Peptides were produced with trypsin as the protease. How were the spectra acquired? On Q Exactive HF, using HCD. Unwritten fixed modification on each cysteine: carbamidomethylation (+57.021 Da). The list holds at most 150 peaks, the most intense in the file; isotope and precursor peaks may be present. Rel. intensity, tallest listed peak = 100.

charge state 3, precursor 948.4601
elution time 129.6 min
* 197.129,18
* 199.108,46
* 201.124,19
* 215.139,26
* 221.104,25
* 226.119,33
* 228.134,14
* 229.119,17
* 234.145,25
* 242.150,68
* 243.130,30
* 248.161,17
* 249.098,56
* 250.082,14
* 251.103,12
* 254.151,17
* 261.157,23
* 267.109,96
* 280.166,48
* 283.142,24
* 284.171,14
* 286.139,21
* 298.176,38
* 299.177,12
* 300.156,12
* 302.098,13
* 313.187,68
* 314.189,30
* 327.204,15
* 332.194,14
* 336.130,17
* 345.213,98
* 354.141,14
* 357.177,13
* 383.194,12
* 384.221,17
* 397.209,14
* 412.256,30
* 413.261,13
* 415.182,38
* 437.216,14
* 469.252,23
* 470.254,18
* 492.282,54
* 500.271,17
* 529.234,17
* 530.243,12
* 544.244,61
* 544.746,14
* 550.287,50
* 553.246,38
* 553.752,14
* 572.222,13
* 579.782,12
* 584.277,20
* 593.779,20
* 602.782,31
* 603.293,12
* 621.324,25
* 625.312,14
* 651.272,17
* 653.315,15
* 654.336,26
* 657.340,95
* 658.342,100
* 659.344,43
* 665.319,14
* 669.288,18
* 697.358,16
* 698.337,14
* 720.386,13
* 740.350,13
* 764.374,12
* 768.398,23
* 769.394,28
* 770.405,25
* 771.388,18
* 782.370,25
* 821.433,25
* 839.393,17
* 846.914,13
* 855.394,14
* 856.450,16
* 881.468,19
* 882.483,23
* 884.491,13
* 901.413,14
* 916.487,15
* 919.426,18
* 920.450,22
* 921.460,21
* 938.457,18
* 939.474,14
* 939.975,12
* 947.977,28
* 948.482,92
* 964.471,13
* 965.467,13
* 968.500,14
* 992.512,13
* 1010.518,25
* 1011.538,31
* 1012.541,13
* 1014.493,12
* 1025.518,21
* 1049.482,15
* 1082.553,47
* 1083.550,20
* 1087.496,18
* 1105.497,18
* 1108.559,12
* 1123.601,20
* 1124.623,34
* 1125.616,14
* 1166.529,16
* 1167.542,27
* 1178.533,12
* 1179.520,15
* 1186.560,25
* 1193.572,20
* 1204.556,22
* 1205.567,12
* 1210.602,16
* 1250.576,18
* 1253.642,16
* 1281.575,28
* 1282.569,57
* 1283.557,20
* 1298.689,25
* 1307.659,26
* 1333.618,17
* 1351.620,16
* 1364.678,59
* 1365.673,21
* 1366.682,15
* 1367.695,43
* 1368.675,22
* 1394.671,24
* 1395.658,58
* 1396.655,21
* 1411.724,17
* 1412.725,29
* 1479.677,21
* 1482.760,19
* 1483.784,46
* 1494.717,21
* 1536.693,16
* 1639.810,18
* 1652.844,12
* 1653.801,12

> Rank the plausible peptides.
EHSSVEIHGEVFQGPQGGFTVEFPTK
Probability: 99%

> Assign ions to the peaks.
- y3, 345.213
- b2, 267.109
- b10-H2O^2+, 544.244
- y13, 1364.678
- b2-H2O, 249.098
- y4, 492.282
- y10, 1082.553
- b10^2+, 553.246
- b11^2+, 602.782
- b22-H2O^2+, 1167.542
- y12^2+, 654.336
- y12, 1307.659
- b11-H2O, 1186.560
- b7, 782.370
- y7, 821.433
- y5, 621.324
- int. QGP, 283.142
- b11, 1204.556
- int. GEV, 286.139
- y13 iso1, 1365.673
- y9, 1025.518
- b13, 1479.677
- y11-NH3, 1193.572
- b11-H2O^2+, 593.779
- y10 iso1, 1083.550
- b8, 919.426
- b10, 1105.497
- b10-H2O, 1087.496
- b6, 669.288
- y15, 1639.810
- b3-H2O, 336.130
- b12-H2O, 1333.618
- y2, 248.161
- b6-H2O, 651.272
- y11, 1210.602
- b12, 1351.620
- b14, 1536.693
- y13 iso2, 1366.682
- y3-H2O, 327.204
- b8-H2O, 901.413
- b10-H2O^2+ iso1, 544.746
- y8, 968.500
- int. EIHG, 437.216
- b3, 354.141
- b10^2+ iso1, 553.752
- b13^2+, 740.350
- y6, 720.386
- b11 iso1, 1205.567
Probable co-eluting peptide: LEGDINELEIALDHANK (2+, m/z 947.49): y2 261.157, b3 300.156, y3 332.194, b4 415.182, y4 469.252, y5 584.277, y6 697.358, y7 768.398